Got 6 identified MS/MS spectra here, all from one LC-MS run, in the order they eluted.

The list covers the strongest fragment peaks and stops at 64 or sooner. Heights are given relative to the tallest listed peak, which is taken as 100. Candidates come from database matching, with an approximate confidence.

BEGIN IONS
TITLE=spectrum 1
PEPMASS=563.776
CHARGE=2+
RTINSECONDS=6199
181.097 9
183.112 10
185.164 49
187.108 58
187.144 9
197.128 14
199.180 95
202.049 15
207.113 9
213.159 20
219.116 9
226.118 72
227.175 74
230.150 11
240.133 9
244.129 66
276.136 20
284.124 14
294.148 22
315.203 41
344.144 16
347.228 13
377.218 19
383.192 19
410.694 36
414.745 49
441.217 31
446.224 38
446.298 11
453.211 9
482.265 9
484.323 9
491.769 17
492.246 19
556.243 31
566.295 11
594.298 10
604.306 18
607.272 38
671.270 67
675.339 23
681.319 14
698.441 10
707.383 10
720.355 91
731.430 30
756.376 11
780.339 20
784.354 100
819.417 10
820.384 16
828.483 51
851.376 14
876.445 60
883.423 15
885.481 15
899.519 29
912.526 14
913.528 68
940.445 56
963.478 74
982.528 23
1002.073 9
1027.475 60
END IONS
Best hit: VSGVLDDFM[Oxidation]K
Estimated confidence: 0.99
What each peak is:
784.354 y6
720.355 y6-CH4SO
963.478 y9-CH4SO
226.118 b3-H2O
671.270 y5
244.129 b3
1027.475 y9
876.445 y8-CH4SO
187.108 b2
940.445 y8
607.272 y5-CH4SO
441.217 y3
556.243 y4
294.148 y2
276.136 y2-H2O
377.218 y3-CH4SO
492.246 y4-CH4SO
344.144 LDD internal
883.423 y7
230.150 y2-CH4SO
Apparently also in the isolation window: LLAPGEVVTVK/2 at m/z 563.35, with b2 227.175, y3 347.228, y4 446.298, y7 731.430, y8 828.483, y9 899.519

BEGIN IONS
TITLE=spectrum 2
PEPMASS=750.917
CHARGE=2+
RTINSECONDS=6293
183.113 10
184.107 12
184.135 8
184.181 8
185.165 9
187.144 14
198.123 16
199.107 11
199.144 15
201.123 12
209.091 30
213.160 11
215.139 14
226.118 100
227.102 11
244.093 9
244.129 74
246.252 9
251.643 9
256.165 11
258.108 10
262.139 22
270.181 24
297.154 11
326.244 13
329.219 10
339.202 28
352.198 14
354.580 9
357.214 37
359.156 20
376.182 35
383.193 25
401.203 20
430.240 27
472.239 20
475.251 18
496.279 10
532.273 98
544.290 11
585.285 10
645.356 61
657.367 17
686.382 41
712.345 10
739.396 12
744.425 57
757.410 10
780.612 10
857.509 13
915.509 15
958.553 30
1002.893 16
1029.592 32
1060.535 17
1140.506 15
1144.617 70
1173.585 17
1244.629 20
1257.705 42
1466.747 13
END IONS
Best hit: DKIDATIVIGVNDK
Estimated confidence: 0.99
What each peak is:
226.118 b2-H2O
532.273 y5
244.129 b2
1144.617 y11
645.356 y6
744.425 y7
1257.705 y12
357.214 b3
376.182 y3
1029.592 y10
958.553 y9
339.202 b3-H2O
270.181 VIG internal
262.139 y2
359.156 y3-NH3
472.239 b4
401.203 IDAT internal
475.251 y4
215.139 TI internal
187.144 TI-CO internal
326.244 IVI internal
857.509 y8
739.396 b7-H2O
227.102 b2-NH3
213.160 IV internal
757.410 b7
329.219 a3
185.165 IV-CO internal

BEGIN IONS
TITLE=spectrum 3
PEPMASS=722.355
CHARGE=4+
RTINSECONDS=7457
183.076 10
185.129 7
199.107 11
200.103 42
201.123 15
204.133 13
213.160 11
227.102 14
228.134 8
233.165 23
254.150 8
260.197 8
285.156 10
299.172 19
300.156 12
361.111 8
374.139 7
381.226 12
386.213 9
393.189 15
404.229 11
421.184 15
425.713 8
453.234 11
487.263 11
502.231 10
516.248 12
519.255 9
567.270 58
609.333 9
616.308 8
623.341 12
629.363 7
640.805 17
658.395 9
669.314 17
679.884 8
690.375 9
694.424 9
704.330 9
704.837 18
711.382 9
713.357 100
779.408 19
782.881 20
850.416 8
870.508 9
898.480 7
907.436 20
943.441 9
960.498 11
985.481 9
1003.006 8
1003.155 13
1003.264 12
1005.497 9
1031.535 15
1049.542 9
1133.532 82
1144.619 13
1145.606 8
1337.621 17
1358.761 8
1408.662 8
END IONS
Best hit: FIKENFPEM[Oxidation]GIGVAGFPEGHPETPNR
Estimated confidence: 0.99
What each peak is:
713.357 y6
1133.532 y10
567.270 y10++
233.165 a2
782.881 y15++
907.436 y8
779.408 b6
704.837 y13++
640.805 y11++
1337.621 y12
669.314 y12++
421.184 PEGH internal
227.102 PE internal
487.263 y4
199.107 TP internal
285.156 GVAG internal
519.255 KENF internal
1005.497 b8
386.213 y3
228.134 GIG internal
1408.662 y13
850.416 y7
425.713 y7++
616.308 y5
374.139 PEM[Oxidation] internal

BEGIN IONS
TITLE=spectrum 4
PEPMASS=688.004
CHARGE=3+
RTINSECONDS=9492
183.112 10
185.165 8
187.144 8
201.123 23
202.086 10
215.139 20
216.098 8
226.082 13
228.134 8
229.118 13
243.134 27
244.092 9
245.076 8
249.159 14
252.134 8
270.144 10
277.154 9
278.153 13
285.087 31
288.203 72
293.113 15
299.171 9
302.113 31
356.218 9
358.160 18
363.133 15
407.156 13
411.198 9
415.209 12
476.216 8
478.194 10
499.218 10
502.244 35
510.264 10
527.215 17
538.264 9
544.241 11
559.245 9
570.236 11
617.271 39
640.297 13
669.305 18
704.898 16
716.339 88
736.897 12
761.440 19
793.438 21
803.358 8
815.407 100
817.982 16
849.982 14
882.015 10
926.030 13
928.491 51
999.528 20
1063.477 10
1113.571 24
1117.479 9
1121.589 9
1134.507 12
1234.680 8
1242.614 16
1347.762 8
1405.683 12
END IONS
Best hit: WDLELYENALVVDSHMK
Estimated confidence: 0.99
What each peak is:
815.407 y7
716.339 y6
928.491 y8
617.271 y5
502.244 y4
302.113 b2
243.134 LE internal
1113.571 y10
201.123 DL-CO internal
999.528 y9
215.139 LE-CO internal
358.160 DLE internal
1242.614 y11
293.113 YE internal
249.159 LY-CO internal
407.156 YEN internal
229.118 DL internal
278.153 y2
226.082 EN-H2O internal
1405.683 y12
1134.507 b9
415.209 y3
544.241 b4
478.194 YENA internal
1063.477 b8
356.218 LEL internal
299.171 NAL internal
1117.479 b9-NH3
244.092 EN internal
277.154 LY internal
216.098 EN-CO internal

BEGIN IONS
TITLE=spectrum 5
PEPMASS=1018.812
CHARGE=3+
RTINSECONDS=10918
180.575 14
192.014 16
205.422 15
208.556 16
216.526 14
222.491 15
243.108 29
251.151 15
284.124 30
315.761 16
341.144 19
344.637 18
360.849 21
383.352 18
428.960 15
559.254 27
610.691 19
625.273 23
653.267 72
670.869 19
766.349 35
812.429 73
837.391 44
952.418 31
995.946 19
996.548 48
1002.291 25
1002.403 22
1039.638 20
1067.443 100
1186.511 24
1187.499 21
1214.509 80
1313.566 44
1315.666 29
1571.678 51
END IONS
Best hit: [Gln->pyro-Glu]-QEFGAHLADDFVSGNPADGFAIYNQFLK
Estimated confidence: 0.90
What each peak is:
1067.443 b10
1214.509 b11
812.429 y6
653.267 b6
1571.678 b15
996.548 y8
837.391 b8
1313.566 b12
766.349 b7
952.418 b9
284.124 PAD internal
243.108 NQ internal
1315.666 y11
559.254 PADGFA internal
1186.511 a11
625.273 a6
341.144 PADG internal
251.151 HL internal

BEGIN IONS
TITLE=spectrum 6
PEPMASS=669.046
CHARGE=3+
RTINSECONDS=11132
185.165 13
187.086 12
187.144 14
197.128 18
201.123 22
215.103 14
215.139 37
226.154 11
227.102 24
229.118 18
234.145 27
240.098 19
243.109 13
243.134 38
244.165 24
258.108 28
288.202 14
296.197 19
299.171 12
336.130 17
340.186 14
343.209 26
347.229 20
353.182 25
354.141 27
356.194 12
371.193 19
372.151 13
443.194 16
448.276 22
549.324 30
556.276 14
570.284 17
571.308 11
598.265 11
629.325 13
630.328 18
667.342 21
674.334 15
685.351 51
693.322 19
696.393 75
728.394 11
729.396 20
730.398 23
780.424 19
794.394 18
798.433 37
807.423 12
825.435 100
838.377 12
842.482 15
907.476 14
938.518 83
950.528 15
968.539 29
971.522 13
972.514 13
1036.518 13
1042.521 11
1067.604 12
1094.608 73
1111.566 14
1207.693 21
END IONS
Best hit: LTVEQNILGVLEFTTLSK
Estimated confidence: 0.99
What each peak is:
825.435 y7
938.518 y8
696.393 y6
1094.608 y10
685.351 b6
243.134 LE internal
798.433 b7
215.139 b2
549.324 y5
968.539 b9
258.108 EQ internal
354.141 EQN-H2O internal
234.145 y2
201.123 TV internal
448.276 y4
1207.693 y11
667.342 b6-H2O
347.229 y3
780.424 b7-H2O
296.197 b3-H2O
240.098 EQ-H2O internal
197.128 b2-H2O
229.118 VE internal
950.528 b9-H2O
187.144 a2
340.186 y6-NH3++
372.151 EQN internal
243.109 QN internal
356.194 QNI internal
1067.604 b10
807.423 y7-H2O
571.308 b5

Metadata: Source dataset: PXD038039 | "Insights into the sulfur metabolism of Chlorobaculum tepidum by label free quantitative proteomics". The sample analysed here came from Chlorobaculum tepidum TLS. Sample details: material: whole cell lysate; time: 20 hours post incubation. The proteins had been digested by trypsin. The technique used to fragment the peptides was HCD.